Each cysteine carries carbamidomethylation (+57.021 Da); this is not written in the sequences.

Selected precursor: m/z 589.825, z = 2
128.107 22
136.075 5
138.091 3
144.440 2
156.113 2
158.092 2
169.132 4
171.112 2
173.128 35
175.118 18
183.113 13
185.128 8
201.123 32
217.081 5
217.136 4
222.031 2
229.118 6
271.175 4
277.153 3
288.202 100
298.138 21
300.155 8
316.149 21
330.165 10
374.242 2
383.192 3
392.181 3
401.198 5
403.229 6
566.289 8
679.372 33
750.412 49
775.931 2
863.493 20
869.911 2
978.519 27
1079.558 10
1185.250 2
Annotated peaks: imm Y at 136.075, y_1-NH3 at 158.092, a_2 at 173.128, y_1 at 175.118, b_2-H2O at 183.113, int. LA at 185.128, b_2 at 201.123, int. TD at 217.081, int. DL at 229.118, y_2-NH3 at 271.175, int. LY at 277.153, y_2 at 288.202, b_3-H2O at 298.138, int. DLA at 300.155, b_3 at 316.149, int. TDL at 330.165, int. LYD at 392.181, y_3 at 403.229, y_4 at 566.289, y_5 at 679.372, y_6 at 750.412, y_7 at 863.493, y_8 at 978.519, y_9 at 1079.558
Best hit: VTDLALYDLR
Est. probability: 0.99
Close rivals: n/a
Mods: none
Molecular formula: C53H87N13O17
Calculated monoisotopic mass: 1177.6343 Da
Explained intensity: 89%
Bonds covered: 9 of 9
Observed mass: 1177.635 Da
Order not fixed by the main ion series: none

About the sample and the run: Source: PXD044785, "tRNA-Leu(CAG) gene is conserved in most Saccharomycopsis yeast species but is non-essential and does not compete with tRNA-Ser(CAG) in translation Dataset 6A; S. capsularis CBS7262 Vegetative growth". The sample was sourced from Saccharomycopsis capsularis. Sample conditions: strain: CBS7262; material: cells; time: vegetative growth, 3 days; medium: YPD agar. Enzymatic digestion was performed using trypsin. Mass spectrometer: Q Exactive. Processing: isotope clusters collapsed and converted to charge 1; other peaks left as measured.